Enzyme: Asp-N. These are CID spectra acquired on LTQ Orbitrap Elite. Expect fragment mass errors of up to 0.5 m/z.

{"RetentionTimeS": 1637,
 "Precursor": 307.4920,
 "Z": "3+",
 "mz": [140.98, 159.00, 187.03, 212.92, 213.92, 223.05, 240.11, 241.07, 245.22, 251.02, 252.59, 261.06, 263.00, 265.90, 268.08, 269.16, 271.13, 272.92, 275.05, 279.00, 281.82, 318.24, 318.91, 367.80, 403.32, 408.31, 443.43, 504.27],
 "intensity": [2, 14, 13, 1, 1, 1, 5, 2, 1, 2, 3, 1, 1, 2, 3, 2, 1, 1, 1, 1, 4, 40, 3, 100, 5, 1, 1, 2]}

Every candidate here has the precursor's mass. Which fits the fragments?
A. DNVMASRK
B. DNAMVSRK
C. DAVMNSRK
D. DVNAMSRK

Best fit: C
Per candidate, the matched b and y ions number 1 for A, 2 for B, 6 for C and 2 for D.

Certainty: near certain
Marked peaks:
a2: 159.00
b2: 187.03
y4²⁺: 252.59
b3-H2O: 268.08
y5²⁺: 318.24
y6²⁺: 367.80
y7²⁺: 403.32